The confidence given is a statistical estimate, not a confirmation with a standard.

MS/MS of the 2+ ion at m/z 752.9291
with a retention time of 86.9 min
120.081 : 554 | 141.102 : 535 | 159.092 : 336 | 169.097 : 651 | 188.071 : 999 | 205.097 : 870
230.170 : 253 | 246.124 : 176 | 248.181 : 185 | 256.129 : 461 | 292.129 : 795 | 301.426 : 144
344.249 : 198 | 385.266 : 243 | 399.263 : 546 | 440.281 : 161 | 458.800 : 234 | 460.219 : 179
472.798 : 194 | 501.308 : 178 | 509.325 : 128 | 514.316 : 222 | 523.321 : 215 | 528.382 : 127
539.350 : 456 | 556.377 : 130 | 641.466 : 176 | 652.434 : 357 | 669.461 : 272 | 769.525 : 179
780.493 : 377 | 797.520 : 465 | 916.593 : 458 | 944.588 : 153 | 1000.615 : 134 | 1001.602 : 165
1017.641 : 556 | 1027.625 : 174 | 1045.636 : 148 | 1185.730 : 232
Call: [TMT6plex]-RAVLQFTPASW (0.99)
Formula: C68[13C]4H110N17[15N]O17
Theoretical neutral mass: 1503.8401 Da
Intensity explained: 77%
Bonds covered: 7 of 10
Peptide ends: one end was not made by the enzyme
Order not shown by the fragments: R1-V3, P8-A9
Annotation:
205.097	y1
292.129	y2
460.219	y4
556.377	b3
669.461	b4
797.520	b5
399.263	b5^2
944.588	b6
472.798	b6^2
1045.636	b7
523.321	b7^2
440.281	b2-NH3
539.350	b3-NH3
652.434	b4-NH3
780.493	b5-NH3
1027.625	b7-H2O
514.316	b7-H2O^2
528.382	a3
641.466	a4
769.525	a5
916.593	a6
1017.641	a7
141.102	PA-CO internal
169.097	PA internal
256.129	PAS internal
120.081	imm. F
159.092	imm. W
230.170	cleaved tag

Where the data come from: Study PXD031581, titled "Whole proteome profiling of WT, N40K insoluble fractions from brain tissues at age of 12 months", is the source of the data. Sample: Mus musculus. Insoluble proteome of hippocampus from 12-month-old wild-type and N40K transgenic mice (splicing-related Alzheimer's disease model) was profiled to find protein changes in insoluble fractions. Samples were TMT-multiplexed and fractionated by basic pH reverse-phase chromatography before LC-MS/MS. Conditions of this sample: run type: fraction series; material: hippocampus; time: 12 months of age; extract: RIPA-insoluble fraction (8 M urea, 2% SDS); tmt mix: wild type and N40K transgenic; fraction: 28. Enzyme used for proteolysis: trypsin. Tandem mass spectra were obtained on Q Exactive HF by means of HCD fragmentation.